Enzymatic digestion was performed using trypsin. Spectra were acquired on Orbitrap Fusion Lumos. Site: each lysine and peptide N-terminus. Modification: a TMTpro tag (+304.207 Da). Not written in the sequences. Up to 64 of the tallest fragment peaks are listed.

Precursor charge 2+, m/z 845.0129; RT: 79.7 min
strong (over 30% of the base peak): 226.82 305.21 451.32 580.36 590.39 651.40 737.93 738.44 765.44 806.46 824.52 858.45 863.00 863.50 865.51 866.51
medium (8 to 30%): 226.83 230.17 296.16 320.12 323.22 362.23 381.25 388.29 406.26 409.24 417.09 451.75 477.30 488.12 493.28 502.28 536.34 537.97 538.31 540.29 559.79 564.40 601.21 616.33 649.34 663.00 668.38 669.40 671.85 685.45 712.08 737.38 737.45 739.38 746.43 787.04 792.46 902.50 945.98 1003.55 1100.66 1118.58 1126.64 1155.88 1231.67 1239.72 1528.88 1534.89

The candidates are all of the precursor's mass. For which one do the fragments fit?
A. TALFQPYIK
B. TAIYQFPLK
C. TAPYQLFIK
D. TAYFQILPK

Answer: A
Matches (b and y ions) = 8 for A, 5 for B, 4 for C and 3 for D.

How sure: very high, 99%
Peak labels: 451.32 y1 | 824.52 y4 | 866.51 b5 isotope | 305.21 cleaved tag | 865.51 b5 | 590.39 b3 | 737.45 b4 | 406.26 b1 | 477.30 b2 | 564.40 y2